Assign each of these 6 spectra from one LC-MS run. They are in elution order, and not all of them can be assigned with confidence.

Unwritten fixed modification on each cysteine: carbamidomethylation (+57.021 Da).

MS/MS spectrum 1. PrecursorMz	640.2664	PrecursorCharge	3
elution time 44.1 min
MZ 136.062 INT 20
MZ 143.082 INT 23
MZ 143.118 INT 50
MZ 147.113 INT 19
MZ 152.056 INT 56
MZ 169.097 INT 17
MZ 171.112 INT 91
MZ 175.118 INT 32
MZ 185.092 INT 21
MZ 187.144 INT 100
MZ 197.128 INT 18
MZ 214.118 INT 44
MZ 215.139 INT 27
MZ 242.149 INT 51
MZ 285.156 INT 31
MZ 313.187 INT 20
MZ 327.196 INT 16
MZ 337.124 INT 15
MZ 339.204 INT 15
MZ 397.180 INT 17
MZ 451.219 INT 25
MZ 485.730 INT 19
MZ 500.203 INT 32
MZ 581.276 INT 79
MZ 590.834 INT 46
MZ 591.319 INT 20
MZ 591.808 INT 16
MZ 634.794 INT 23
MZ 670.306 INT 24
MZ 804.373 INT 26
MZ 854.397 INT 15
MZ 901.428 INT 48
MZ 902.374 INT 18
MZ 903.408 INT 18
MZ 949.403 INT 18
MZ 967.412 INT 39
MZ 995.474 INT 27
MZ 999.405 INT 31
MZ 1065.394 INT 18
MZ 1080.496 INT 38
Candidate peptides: {"VAAAAAGSGPS(ph)PPGS(ph)PGHDR": 0.60, "VAAAAAGS(ph)GPSPPGS(ph)PGHDR": 0.30}
From protein: Phosphatidylinositol 4-kinase type 2 (PI4K2A, A0A1D5QJT5)
Peak labels, assuming the first:
175.118 → y1
581.276 → y5
999.405 → y9
500.203 → y9²⁺
171.112 → b2
242.149 → b3
313.187 → b4
804.373 → y8-H3PO4
901.428 → y9-H3PO4
451.219 → y9-H3PO4²⁺
902.374 → b11-H2O
143.118 → a2
214.118 → internal AAA
285.156 → internal AAAA

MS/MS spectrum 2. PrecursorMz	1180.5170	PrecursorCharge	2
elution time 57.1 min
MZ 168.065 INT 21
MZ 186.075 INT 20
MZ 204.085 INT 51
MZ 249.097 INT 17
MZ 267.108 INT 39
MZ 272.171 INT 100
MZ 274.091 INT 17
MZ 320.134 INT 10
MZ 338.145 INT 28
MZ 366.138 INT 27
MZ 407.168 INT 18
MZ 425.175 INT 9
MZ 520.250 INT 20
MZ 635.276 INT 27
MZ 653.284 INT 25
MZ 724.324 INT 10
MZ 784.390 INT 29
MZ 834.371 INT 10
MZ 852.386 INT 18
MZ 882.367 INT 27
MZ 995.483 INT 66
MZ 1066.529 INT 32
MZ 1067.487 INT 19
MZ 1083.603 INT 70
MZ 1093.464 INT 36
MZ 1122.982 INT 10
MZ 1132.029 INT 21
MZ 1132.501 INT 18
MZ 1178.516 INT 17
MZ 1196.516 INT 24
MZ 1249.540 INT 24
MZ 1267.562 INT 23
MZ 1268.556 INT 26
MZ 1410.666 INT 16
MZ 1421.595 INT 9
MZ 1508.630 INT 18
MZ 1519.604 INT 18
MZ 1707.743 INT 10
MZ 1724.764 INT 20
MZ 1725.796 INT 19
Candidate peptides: {"EHASIDAQSGAEAPNPSTSAS(ph)PR": 0.90}
Monoisotopic mass: 2359.0078 Da
Explained intensity: 71%
Peak labels:
272.171 → y2
882.367 → y8
1093.464 → y10
1421.595 → y14
1508.630 → y15
1707.743 → y17
267.108 → b2
338.145 → b3
425.175 → b4
653.284 → b6
724.324 → b7
852.386 → b8
1067.487 → b11
1196.516 → b12
1267.562 → b13
784.390 → y8-H3PO4
995.483 → y10-H3PO4
1066.529 → y11-H3PO4
1410.666 → y15-H3PO4
1724.764 → y18-H3PO4
249.097 → b2-H2O
320.134 → b3-H2O
407.168 → b4-H2O
520.250 → b5-H2O
635.276 → b6-H2O
834.371 → b8-H2O
1178.516 → b12-H2O
1249.540 → b13-H2O
1268.556 → b13 M+1

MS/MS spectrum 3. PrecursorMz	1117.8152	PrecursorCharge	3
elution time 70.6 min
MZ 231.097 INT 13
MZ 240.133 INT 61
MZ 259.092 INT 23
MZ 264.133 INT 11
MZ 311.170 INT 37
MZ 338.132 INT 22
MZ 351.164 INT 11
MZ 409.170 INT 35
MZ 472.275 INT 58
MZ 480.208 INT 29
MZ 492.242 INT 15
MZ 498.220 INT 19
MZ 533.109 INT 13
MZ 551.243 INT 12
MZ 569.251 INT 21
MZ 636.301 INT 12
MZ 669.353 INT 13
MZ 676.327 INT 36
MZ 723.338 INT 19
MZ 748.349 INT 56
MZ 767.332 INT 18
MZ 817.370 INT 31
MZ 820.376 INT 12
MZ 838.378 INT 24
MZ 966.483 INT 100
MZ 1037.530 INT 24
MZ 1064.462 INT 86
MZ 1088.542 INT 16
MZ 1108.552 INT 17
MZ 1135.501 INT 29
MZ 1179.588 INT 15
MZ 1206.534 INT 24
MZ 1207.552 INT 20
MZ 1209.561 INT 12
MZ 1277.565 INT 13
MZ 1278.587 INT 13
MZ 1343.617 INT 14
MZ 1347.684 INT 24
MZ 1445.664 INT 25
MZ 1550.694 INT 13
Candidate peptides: {"EEPAAAGSGAAS(ph)PSAAEKDEPAAAAPEAGAS(ph)PVEK": 0.70, "EEPAAAGSGAASPS(ph)AAEKDEPAAAAPEAGAS(ph)PVEK": 0.10, "EEPAAAGS(ph)GAASPSAAEKDEPAAAAPEAGAS(ph)PVEK": 0.10}
From protein: Myristoylated alanine-rich C-kinase substrate (MARCKS, A0A1D5Q102)
Peak labels, assuming the first:
472.275 → y4
767.332 → y7
838.378 → y8
1064.462 → y10
1135.501 → y11
1206.534 → y12
1277.565 → y13
1445.664 → y15
723.338 → y15²⁺
259.092 → b2
498.220 → b5
569.251 → b6
669.353 → y7-H3PO4
966.483 → y10-H3PO4
1037.530 → y11-H3PO4
1108.552 → y12-H3PO4
1179.588 → y13-H3PO4
1347.684 → y15-H3PO4
338.132 → b3-H2O
409.170 → b4-H2O
480.208 → b5-H2O
551.243 → b6-H2O
231.097 → a2
240.133 → internal PAA
311.170 → internal PAAA

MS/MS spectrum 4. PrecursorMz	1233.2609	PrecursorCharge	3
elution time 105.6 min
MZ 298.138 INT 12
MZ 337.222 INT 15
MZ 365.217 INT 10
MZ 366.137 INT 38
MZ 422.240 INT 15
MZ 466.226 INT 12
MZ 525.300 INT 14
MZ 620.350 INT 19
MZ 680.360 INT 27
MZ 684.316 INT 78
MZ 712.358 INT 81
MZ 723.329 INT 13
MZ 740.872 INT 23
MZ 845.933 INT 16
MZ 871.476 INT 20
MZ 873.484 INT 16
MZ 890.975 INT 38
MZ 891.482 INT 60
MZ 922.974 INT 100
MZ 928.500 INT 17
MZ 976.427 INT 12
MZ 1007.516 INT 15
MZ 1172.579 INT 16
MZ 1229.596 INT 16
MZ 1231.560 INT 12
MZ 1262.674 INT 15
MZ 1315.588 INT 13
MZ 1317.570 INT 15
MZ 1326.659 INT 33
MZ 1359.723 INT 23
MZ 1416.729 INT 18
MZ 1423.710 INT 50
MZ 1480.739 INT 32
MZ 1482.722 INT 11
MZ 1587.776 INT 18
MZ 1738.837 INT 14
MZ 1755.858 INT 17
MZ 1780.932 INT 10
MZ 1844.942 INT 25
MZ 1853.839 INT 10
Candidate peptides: {"EKVVS(ph)PPATPDNPADSPAPGPLGPPGPM(ox)GPPGPPGPPR": 0.80, "EKVVSPPAT(ph)PDNPADSPAPGPLGPPGPM(ox)GPPGPPGPPR": 0.05}
Peak labels, assuming the first:
620.350 → y6
871.476 → y9
928.500 → y10
1172.579 → y12
1229.596 → y13
1326.659 → y14
1423.710 → y15
712.358 → y15²⁺
1480.739 → y16
740.872 → y16²⁺
845.933 → y18²⁺
1844.942 → y20
922.974 → y20²⁺
1315.588 → b12
1853.839 → b18
680.360 → y15-CH4SO²⁺
1416.729 → y16-CH4SO
1780.932 → y20-CH4SO
890.975 → y20-CH4SO²⁺
525.300 → b5-H3PO4
891.482 → b9-H3PO4
1755.858 → b18-H3PO4
365.217 → internal PGPL
422.240 → internal PGPLG

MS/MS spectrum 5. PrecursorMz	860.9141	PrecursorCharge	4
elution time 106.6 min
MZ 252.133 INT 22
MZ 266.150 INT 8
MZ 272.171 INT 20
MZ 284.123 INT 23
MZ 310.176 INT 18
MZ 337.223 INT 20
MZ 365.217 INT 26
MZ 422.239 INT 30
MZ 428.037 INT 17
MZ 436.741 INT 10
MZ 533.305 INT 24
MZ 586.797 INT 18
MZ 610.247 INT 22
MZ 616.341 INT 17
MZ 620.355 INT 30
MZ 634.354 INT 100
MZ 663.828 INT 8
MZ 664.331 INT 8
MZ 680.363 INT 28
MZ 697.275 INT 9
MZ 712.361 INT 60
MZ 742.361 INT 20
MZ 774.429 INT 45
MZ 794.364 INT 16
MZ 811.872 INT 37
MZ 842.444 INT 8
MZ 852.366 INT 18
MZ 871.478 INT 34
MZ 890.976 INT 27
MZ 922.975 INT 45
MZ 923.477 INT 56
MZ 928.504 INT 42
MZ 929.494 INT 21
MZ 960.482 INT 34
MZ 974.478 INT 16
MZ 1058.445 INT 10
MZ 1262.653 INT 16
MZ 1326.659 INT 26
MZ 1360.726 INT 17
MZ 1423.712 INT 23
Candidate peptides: {"VVS(ph)PPATPDNPADSPAPGPLGPPGPM(ox)GPPGPPGPPR": 0.80, "VVSPPAT(ph)PDNPADSPAPGPLGPPGPM(ox)GPPGPPGPPR": 0.10}
Peak labels, assuming the first:
272.171 → y2
620.355 → y6
774.429 → y8
871.478 → y9
928.504 → y10
586.797 → y12²⁺
1326.659 → y14
663.828 → y14²⁺
1423.712 → y15
712.361 → y15²⁺
922.975 → y20²⁺
1058.445 → b10
680.363 → y15-CH4SO²⁺
890.976 → y20-CH4SO²⁺
365.217 → b4-H3PO4
533.305 → b6-H3PO4
634.354 → b7-H3PO4
960.482 → b10-H3PO4
252.133 → internal PGP
266.150 → internal PPA
284.123 → internal PAD
422.239 → internal PGPLG
610.247 → internal PDNPAD
664.331 → y14²⁺ M+1
923.477 → y20²⁺ M+1

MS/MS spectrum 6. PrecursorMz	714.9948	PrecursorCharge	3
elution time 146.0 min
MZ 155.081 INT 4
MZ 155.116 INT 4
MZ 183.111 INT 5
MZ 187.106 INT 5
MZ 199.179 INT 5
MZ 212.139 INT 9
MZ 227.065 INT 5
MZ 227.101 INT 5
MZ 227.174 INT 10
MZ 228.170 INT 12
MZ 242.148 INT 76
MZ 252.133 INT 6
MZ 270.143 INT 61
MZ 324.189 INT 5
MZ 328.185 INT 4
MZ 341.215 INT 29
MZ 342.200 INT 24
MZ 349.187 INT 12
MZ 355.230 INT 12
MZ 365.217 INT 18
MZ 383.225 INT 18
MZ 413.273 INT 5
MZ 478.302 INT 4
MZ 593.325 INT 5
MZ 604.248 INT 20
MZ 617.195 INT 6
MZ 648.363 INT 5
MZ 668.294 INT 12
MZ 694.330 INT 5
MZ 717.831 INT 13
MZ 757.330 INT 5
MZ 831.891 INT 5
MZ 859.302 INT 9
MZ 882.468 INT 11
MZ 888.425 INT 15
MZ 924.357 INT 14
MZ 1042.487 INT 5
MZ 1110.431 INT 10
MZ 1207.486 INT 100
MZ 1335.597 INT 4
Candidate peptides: {"S(ph)SILLDVKPWDDETDMAK": 0.55, "SS(ph)ILLDVKPWDDETDMAK": 0.35}
Peak labels, assuming the first:
349.187 → y3
924.357 → y8
1110.431 → y9
1207.486 → y10
604.248 → y10²⁺
1335.597 → y11
668.294 → y11²⁺
717.831 → y12²⁺
831.891 → y14²⁺
888.425 → y15²⁺
270.143 → b3-H3PO4
383.225 → b4-H3PO4
199.179 → internal IL-CO
227.174 → internal IL
228.170 → internal VK
328.185 → internal LDV
342.200 → internal LLD

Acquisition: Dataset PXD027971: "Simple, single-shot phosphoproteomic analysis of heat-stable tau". Species in the dataset: Macaca mulatta and Rattus norvegicus. Conditions of this sample: material: dorsolateral prefrontal cortex; time: 15.5 years of age; age group: young; extract: heat-stable fraction, TiO2 phosphopeptide enrichment. The protease used was trypsin. Run on Q Exactive.